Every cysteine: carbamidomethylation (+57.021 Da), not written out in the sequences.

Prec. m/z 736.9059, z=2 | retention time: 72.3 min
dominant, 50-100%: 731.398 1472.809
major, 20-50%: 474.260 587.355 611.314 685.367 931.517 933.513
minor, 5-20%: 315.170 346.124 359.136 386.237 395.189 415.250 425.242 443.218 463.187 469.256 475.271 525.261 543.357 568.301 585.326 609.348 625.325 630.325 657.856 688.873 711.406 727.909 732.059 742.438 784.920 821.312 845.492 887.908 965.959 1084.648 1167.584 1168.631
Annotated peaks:
- 474.260: y4
- 587.355: y5
- 731.398: y7
- 931.517: y9
- 525.261: b6-NH3
- 611.314: b7-H2O
- 727.909: parent-H2O^2+
- 1472.809: parent
Peptide call: VGSQGLSIGSLPTTR
Probability correct: 80%
Not ruled out: none

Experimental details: The material is from Flavobacterium johnsoniae. The sample was digested using trypsin. MS instrument: timsTOF Pro.